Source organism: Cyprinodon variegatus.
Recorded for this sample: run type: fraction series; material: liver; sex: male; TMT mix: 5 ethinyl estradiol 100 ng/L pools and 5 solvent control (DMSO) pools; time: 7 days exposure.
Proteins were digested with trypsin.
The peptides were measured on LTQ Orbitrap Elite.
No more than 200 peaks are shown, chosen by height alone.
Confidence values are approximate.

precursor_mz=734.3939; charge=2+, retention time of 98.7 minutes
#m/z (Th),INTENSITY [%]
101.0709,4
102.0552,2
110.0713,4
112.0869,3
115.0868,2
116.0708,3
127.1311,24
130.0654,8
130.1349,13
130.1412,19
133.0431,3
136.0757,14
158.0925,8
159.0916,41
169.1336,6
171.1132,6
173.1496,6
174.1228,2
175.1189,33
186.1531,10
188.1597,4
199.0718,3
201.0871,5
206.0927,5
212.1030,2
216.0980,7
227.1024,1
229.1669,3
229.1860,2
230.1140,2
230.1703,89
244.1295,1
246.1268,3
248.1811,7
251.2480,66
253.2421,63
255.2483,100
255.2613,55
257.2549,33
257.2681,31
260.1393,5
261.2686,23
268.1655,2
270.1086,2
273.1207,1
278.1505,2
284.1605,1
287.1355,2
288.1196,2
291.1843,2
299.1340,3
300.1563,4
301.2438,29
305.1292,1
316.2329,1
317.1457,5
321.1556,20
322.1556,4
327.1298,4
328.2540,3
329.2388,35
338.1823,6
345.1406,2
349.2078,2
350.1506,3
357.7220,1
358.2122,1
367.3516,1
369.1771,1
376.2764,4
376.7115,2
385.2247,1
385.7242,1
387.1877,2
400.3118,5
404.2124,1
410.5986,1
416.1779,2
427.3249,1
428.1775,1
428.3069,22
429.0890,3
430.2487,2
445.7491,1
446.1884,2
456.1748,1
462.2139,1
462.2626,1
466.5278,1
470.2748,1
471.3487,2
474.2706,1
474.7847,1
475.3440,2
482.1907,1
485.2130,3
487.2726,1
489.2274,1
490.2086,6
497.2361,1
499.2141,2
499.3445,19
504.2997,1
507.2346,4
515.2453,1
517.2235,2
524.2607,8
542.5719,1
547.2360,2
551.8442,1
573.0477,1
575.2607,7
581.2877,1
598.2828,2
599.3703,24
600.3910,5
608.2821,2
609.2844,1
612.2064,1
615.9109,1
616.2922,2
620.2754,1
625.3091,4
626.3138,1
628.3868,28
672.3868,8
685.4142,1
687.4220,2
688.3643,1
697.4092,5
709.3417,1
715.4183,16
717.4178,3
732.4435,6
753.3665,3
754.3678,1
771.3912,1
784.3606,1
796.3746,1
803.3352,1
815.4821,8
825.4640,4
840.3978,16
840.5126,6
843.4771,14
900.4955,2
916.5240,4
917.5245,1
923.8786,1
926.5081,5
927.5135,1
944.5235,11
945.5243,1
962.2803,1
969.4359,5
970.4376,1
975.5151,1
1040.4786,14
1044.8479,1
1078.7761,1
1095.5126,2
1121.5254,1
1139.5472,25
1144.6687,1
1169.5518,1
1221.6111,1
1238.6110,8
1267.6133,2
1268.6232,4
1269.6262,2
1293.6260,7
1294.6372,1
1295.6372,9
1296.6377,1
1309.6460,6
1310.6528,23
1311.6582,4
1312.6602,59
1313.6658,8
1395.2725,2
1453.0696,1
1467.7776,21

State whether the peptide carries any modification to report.
Yes, this peptide has a TMT 6/10/11-plex tag on the N-terminus.

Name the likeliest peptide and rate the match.
(tmt)-VVAESQTWYR [99%]

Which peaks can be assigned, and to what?
101.0709	Q immonium
102.0552	E immonium
112.0869	R-NH3 immonium
127.1311	tag reporter
130.1349	tag reporter
130.1412	tag reporter
136.0757	Y immonium
158.0925	y1-NH3
159.0916	W immonium
175.1189	y1
230.1703	tag ion
270.1086	int(AES-H2O)
288.1196	int(AES)
299.1340	int(SQT-H2O)
300.1563	int(VAE)
301.2438	a1
317.1457	int(SQT)
321.1556	y2-NH3
322.1556	y2-NH3 M+1
327.1298	int(ESQ-H2O)
329.2388	b1
338.1823	y2
345.1406	int(ESQ)
387.1877	int(VAES)
400.3118	a2
416.1779	int(AESQ)
428.3069	b2
446.1884	int(ESQT)
471.3487	a3
499.3445	b3
507.2346	y3-NH3
524.2607	y3
600.3910	a4
608.2821	y4-NH3
609.2844	y4-NH3 M+1
625.3091	y4
626.3138	y4 M+1
628.3868	b4
687.4220	a5
697.4092	b5-H2O
715.4183	b5
753.3665	y5
754.3678	y5 M+1
815.4821	a6
825.4640	b6-H2O
840.3978	y6
843.4771	b6
916.5240	a7
917.5245	a7 M+1
926.5081	b7-H2O
927.5135	b7-H2O M+1
944.5235	b7
945.5243	b7 M+1
969.4359	y7
970.4376	y7 M+1
1040.4786	y8
1139.5472	y9
1467.7776	parent

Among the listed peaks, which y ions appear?
y1, y2, y3, y4, y5, y6, y7, y8 and y9.

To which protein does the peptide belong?
Transmembrane p24 trafficking protein 3 (A0A3Q2D446), residues 137 to 146.